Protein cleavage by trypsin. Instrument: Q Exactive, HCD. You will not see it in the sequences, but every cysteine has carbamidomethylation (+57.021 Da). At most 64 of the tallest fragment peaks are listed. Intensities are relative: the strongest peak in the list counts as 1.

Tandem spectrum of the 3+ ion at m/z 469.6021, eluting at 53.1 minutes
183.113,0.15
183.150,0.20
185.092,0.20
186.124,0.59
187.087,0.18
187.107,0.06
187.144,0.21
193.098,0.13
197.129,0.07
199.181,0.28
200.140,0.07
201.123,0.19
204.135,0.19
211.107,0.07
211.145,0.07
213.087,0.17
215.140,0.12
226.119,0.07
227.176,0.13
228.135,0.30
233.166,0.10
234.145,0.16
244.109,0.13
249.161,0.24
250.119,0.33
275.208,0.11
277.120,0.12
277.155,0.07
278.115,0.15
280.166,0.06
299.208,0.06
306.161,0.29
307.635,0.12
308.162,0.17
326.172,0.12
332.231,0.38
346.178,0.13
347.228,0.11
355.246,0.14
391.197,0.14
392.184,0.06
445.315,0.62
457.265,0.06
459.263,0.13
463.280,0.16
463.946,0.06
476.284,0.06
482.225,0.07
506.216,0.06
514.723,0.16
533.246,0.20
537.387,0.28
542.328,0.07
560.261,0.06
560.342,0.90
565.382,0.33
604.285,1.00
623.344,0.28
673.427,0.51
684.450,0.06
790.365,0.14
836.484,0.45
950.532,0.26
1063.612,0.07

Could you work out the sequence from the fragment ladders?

Precursor m/z 469.6021, charge 3+, neutral mass 1405.784 Da.

y series, C-terminal residue first, counted from water plus a proton (19.018):
y2 275.208: +256.190 = tentatively K + K
y3 332.231: +57.023 = G
y4 445.315: +113.084 = L/I
y5 560.342: +115.027 = D
y6 673.427: +113.085 = L/I
y7 836.484: +163.057 = Y
y8 950.532: +114.048 = N
y9 1063.612: +113.080 = L/I
Gap between the last y ion and the whole peptide (MH+): 343.18 = a gap of unknown composition

From these steps alone: [gap 343.18]LNYLDLG[gap 256.190]. Read L as L or I.

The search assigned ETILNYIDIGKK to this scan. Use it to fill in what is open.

343.18 = ETI (calculated 343.174)
256.190 = KK (calculated 256.190)
Total: 1405.782 Da calculated, 1405.784 Da from the precursor.

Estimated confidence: high
Labelled peaks: 213.087: b2-H2O | 275.208: y2 | 299.208: int IGK | 326.172: b3-H2O | 332.231: y3 | 391.197: int LNY | 392.184: int YID | 445.315: y4 | 457.265: b4 | 542.328: y5-H2O | 560.342: y5 | 673.427: y6 | 836.484: y7 | 950.532: y8 | 1063.612: y9